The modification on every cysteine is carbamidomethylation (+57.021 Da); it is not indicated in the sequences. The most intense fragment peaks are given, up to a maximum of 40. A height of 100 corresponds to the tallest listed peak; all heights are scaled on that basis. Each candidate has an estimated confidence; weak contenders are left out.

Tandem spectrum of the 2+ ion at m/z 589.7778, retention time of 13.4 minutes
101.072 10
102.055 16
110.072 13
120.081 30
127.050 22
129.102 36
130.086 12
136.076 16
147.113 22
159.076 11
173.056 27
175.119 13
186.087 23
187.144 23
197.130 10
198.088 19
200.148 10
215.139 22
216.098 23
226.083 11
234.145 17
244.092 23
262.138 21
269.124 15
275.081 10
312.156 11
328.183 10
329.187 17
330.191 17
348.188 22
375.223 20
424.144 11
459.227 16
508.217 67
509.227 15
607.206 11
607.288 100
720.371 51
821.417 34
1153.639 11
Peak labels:
ion	m/z
y1	147.11
y2	234.15
y3	348.19
y4	508.22
y5	607.29
y6	720.37
y7	821.42
b2	173.06
b3	244.09
y1-H2O	129.10
y1-NH3	130.09
y8-H2O++	459.23
b3-H2O	226.08
a3	216.10
internal AN	186.09
internal TI-CO	187.14
internal TI-H2O	197.13
internal TI	215.14
internal CN	275.08
Assignment: GDANTIVCNSK (near certain)
Error: +1.1 ppm | Bond coverage: 9 of 10 | Precursor neutral mass: 1177.541 Da | Termini: one end was not made by the enzyme | Residues the ladder does not order: G1-D2

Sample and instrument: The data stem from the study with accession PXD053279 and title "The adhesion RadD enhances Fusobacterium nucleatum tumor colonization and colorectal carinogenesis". The analysed material came from Homo sapiens. Digestion was done with trypsin. Spectra from Q Exactive HF, fragmentation method HCD.